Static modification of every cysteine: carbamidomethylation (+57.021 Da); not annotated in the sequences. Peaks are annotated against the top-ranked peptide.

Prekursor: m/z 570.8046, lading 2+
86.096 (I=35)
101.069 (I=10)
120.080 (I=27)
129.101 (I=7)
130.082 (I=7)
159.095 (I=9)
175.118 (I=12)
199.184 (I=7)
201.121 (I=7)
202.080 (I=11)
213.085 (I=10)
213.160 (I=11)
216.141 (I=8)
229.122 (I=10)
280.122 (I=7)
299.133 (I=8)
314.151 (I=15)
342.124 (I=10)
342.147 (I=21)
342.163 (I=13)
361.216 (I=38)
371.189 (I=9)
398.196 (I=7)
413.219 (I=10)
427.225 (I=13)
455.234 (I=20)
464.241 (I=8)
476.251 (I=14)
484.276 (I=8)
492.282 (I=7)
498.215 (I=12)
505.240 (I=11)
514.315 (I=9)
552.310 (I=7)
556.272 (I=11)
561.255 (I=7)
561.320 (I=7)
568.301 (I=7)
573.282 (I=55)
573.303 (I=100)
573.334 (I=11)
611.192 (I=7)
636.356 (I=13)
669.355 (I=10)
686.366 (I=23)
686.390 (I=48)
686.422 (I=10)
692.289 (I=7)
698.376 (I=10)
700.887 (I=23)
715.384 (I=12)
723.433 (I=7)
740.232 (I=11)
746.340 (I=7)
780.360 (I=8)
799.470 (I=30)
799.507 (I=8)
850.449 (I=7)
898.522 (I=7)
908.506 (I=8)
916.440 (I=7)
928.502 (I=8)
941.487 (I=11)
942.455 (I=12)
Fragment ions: 175.118 (y_1 +R) | 361.216 (y_3 +SV) | 476.251 (y_4 +D) | 573.303 (y_5 +P) | 715.384 (y_7 +AA) | 568.301 (b_6) | 556.272 (y_5-NH3)
Peptide call: KEPAAAPDSVR (confidence 99%)
Elemental formula: C48H81N15O17; Calculated mass: 1139.5935 Da; Share of listed intensity explained: 21%; Cleavages seen: 5 of 10; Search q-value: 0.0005; From protein: TAF6-like RNA polymerase II p300/CBP-associated factor-associated factor 65 kDa subunit 6L (TAF6L, Q9Y6J9)

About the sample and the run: The material is from Homo sapiens. Deep proteome profiling of a human induced pluripotent stem cell line by single-shot LC-MS/MS on a two-meter monolithic silica C18 capillary column without prefractionation. there are no experimental groups. Recorded for this sample: strain: 414C2 induced pluripotent stem cell line; material: cells. The digesting enzyme was trypsin. Data were collected on TripleTOF 5600.